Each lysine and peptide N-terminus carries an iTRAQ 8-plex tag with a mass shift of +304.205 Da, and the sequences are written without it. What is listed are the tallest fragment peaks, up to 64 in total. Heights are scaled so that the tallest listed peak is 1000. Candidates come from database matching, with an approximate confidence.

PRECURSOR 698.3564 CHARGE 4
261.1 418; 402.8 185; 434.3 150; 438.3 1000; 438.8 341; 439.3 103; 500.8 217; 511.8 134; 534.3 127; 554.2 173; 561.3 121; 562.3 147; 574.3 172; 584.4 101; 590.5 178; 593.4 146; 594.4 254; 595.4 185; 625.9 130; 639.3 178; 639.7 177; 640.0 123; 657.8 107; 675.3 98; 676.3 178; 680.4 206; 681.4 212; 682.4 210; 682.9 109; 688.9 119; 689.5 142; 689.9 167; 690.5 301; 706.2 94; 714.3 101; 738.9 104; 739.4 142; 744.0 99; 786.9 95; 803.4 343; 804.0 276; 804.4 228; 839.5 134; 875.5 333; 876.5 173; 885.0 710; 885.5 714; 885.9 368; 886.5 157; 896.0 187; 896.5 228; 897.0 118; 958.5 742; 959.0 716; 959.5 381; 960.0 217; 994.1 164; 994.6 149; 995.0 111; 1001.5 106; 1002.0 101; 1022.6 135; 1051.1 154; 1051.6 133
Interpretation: EQQNAFYEILHLPNLN[Deamidated]EEQR
Reliability: about even
Competing matches: EQQNAFYEILHLPN[Deamidated]LNEEQR (less likely); EQQNAFYEILHLPNLNEEQ[Deamidated]R (less likely)
The site of the modification is ambiguous.
Taxon: Staphylococcus aureus | Observed mass: 2789.396 Da
Peak annotations (first sequence):
  434.3 b1
  534.3 a2
  561.3 y4
  562.3 b2
  625.9 y10++
  676.3 y5
  690.5 b3
  738.9 y12++
  803.4 y13++
  839.5 b11++
  875.5 b5
  876.5 b5 iso1
  885.0 y14++
  896.0 b12++
  958.5 y15++
  994.1 y16++
  1001.5 b14++
  1022.6 b6
  1051.1 y17++

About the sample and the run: The sample was taken from Mus musculus. Sample conditions: strain: Ht22; material: cells; extract: PI3K p85 immunoprecipitate; mixed channels: astrocyte conditioned media x3, cell-free media x3, blocking-peptide negative control. Protein digestion was performed with trypsin. Instrument and fragmentation method: Orbitrap Fusion, CID. The fragment scans are low resolution (about ±0.5 m/z).